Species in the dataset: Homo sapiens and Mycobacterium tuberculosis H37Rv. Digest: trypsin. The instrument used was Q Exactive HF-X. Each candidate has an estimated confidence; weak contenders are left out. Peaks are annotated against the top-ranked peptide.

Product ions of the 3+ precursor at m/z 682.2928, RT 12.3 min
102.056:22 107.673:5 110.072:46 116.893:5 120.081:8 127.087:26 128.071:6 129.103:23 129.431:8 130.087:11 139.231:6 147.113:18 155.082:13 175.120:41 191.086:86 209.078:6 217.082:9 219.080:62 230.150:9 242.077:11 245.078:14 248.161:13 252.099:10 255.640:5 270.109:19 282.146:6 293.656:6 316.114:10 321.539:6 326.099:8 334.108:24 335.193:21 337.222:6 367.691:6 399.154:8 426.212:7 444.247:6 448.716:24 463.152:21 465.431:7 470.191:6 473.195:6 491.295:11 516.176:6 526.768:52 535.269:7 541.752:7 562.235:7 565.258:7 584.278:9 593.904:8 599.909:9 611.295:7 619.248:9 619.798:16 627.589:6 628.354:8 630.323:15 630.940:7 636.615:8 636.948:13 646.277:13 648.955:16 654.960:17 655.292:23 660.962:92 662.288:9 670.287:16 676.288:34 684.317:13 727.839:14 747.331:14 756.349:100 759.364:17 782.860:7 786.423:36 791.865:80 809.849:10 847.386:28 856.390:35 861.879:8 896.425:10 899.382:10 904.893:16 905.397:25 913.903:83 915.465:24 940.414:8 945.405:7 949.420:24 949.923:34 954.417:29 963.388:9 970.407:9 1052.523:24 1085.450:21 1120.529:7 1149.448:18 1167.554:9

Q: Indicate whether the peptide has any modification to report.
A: Yes, report oxidation on M1.

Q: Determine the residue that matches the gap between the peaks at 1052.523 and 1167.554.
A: gap=115.031; residue=aspartate (D); residue mass=115.027

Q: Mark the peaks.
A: 102.06 = E immonium | 110.07 = H immonium | 155.08 = b2-CH4SO | 175.12 = y1 | 191.09 = a2 | 217.08 = int. SE | 219.08 = b2 | 230.15 = int. TK | 245.08 = int. DE | 270.11 = b3-CH4SO | 316.11 = int. ADE | 334.11 = b3 | 399.15 = b4-CH4SO | 463.15 = b4 | 470.19 = b5-CH4SO | 491.30 = y4 | 516.18 = b5-H2O | 526.77 = y9++ | 584.28 = y10++ | 619.80 = y11++ | 628.35 = y5 | 660.96 = parent-CH4SO+++ | 676.29 = parent-H2O+++ | 684.32 = y12++ | 727.84 = y13++ | 756.35 = y14++ | 782.86 = y15-H2O++ | 786.42 = y7 | 791.87 = y15++ | 847.39 = y16-H2O++ | 856.39 = y16++ | 904.89 = y17-H2O++ | 905.40 = y17-NH3++ | 913.90 = y17++ | 915.47 = y8 | 940.41 = y18-H2O++ | 949.42 = y18++ | 949.92 = y18++ iso1 | 1052.52 = y9 | 1167.55 = y10

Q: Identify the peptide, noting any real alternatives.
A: M[+15.9949]ADEAGSEADHEGTHSTKR
Chance of being right: 0.99
Not ruled out: nothing close

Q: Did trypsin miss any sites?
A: 1 missed, following K18.

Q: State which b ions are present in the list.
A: b2, b3 and b4.

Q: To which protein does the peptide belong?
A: Fibrinogen alpha chain (FGA, P02671, Homo sapiens), residues 603 to 621.

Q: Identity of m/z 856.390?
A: Peak at m/z 856.390, assigned y16++: the last 16 residues (EAGSEADHEGTHSTKR), charge 2+.